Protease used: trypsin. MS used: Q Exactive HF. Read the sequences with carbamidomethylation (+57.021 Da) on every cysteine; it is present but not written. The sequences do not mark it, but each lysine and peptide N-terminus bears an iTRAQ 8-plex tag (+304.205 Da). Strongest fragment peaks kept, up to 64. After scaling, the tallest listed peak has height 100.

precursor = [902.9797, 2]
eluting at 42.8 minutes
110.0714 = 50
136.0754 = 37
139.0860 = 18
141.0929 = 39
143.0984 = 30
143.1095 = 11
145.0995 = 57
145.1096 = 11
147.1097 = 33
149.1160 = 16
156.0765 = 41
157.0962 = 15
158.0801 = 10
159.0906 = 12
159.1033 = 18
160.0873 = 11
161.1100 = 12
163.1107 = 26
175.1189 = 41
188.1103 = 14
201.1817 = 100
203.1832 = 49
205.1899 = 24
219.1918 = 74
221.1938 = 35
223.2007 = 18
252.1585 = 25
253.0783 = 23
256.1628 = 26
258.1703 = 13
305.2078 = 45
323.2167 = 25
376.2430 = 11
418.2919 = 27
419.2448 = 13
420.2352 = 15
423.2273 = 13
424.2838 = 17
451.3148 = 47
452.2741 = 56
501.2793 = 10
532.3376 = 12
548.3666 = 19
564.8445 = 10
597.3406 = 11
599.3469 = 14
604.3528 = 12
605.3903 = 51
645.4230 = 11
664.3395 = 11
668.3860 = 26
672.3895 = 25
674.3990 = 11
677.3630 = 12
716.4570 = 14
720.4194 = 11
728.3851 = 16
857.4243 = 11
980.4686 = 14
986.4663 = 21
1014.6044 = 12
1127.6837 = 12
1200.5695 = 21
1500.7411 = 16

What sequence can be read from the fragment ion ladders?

The neutral mass calculated from the precursor m/z 902.9797 and charge 2+ is 1803.945 Da.

With water plus a proton (19.018) as the starting point, the y ladder from the C-terminus reads:
y1 451.3148: +432.2970 = K(+304.21)
y2 548.3666: +97.0518 = P
y3 605.3903: +57.0237 = G
y4 720.4194: +115.0291 = D
Subtracting the last y ion from MH+: 1084.53 = a gap that this step does not resolve

The b series goes from the N-terminus, and its starting value is a proton (1.007):
b1 452.2741: +451.2668 = F with the terminal +304.21
b2 599.3469: +147.0728 = F
b3 728.3851: +129.0382 = E
b4 857.4243: +129.0392 = E
b5 986.4663: +129.0420 = E
b7 1200.5695: +214.1032 = tentatively D + V, order unknown
From the final b ion to the whole peptide (MH+ minus water): 586.37 = a gap that this step does not resolve

Given the precursor mass, the b ion at 986.4663 and the y ion at 720.4194 break bonds that are 99.07 apart: V

The matched sequence, FFEEEVDGPK, has a theoretical mass of 1803.950 Da.

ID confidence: 99%
Peak labels: 305.2078 [intact tag], 424.2838 [a1], 451.3148 [y1], 452.2741 [b1], 548.3666 [y2], 599.3469 [b2], 605.3903 [y3], 720.4194 [y4], 728.3851 [b3], 857.4243 [b4], 986.4663 [b5], 1200.5695 [b7]